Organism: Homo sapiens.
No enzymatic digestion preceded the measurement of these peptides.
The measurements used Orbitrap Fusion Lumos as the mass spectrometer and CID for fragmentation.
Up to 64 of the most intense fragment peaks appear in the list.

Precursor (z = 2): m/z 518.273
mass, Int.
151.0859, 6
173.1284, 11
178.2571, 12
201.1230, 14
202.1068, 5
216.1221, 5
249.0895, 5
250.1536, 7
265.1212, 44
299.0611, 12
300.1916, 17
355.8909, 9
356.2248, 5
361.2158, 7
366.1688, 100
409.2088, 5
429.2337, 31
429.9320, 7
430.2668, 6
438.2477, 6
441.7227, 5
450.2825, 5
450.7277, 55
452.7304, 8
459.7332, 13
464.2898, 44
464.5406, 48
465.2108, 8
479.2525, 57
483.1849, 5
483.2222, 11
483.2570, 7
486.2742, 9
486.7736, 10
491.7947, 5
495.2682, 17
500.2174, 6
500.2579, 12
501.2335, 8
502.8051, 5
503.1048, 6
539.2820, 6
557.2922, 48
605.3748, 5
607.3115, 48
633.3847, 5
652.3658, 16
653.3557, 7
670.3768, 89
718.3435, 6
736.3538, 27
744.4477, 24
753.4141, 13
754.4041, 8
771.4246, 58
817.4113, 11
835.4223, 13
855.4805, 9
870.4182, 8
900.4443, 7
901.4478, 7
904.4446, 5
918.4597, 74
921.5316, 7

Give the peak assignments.
y(3) (366.1688); b(6) (670.3768); b(8) (918.4597); b(7) (771.4246); y(4) (479.2525); b(5) (557.2922); y(5) (607.3115); y(2) (265.1212); b(4) (429.2337); y(6) (736.3538); b(3) (300.1916); b(6)-H2O (652.3658); b(2) (201.1230); b(7)-H2O (753.4141); y(7) (835.4223); y(7)-H2O (817.4113); a(2) (173.1284); precursor-CH4SO^2 M+1 (486.7736); precursor-CH4SO^2 (486.2742); b(7)-NH3 (754.4041); b(8)-H2O M+1 (901.4478); b(6)-NH3 (653.3557); b(8)-H2O (900.4443); b(5)-H2O (539.2820); y(6)-H2O (718.3435); internal TM(+15.99) (249.0895)

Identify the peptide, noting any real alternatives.
SLVEQLTM(+15.99)V
Posterior probability: 0.99

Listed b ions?
b2, b3, b4, b5, b6, b7 and b8.

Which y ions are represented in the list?
y2, y3, y4, y5, y6 and y7.

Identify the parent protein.
Mediator of RNA polymerase II transcription subunit 24 (MED24, O75448), residues 262 to 270.

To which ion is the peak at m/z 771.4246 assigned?
The peak at m/z 771.4246 is b(7): the first 7 residues (SLVEQLT), charge 1+.